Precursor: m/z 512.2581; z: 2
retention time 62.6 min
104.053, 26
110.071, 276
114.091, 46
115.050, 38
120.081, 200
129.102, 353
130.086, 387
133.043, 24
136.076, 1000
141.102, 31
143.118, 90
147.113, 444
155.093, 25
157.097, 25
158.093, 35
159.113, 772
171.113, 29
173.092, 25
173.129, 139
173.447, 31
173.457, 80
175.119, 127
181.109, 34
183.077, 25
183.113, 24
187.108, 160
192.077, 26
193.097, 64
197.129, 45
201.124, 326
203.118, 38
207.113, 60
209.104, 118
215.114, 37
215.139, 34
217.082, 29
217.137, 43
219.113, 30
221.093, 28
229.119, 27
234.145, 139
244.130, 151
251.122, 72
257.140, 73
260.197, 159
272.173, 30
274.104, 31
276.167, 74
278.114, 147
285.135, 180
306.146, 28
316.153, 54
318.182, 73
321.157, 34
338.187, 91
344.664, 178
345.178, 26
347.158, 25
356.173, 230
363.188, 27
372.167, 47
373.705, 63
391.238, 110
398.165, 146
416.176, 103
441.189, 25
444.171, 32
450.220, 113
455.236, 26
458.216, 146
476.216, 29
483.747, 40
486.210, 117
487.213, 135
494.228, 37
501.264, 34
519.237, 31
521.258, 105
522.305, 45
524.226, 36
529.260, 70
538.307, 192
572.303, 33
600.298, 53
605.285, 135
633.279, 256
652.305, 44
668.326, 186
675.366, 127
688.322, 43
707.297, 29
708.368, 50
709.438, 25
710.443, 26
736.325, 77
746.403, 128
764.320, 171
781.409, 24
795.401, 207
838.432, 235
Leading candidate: GGYAHFMIK - 99%
Chemical formula: C48H70N12O11S | Monoisotopic mass: 1022.5008 Da | Mass error: +0.9 ppm | Matched intensity: 50% | Protein: Glutamine--fructose-6-phosphate aminotransferase [isomerizing] (glmS, Q8RG65) | Organism: Fusobacterium nucleatum | Observed mass: 1022.502 Da | Order not shown by the fragments: none
Peak identities:
147.113 → y1
260.197 → y2
391.238 → y3
538.307 → y4
675.366 → y5
338.187 → y5^2
746.403 → y6
373.705 → y6^2
455.236 → y7^2
483.747 → y8^2
115.050 → b2
278.114 → b3
486.210 → b5
633.279 → b6
764.320 → b7
129.102 → y1-18
130.086 → y1-17
458.216 → a5
605.285 → a6
736.325 → a7
356.173 → int AHF
372.167 → int YAH
416.176 → int HFM
487.213 → int AHFM
519.237 → int YAHF
529.260 → int HFMI
104.053 → M immonium
110.071 → H immonium
120.081 → F immonium
136.076 → Y immonium

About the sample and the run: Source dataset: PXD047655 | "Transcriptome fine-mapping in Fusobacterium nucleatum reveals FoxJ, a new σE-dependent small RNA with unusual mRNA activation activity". The sample material stems from Fusobacterium nucleatum subsp. nucleatum ATCC 23726. Experimental condition: strain: ATCC 23726; material: cells; genome: NZ_CP028109.1. The protease used was trypsin. Fragmentation was carried out by HCD, with Orbitrap Fusion as the instrument.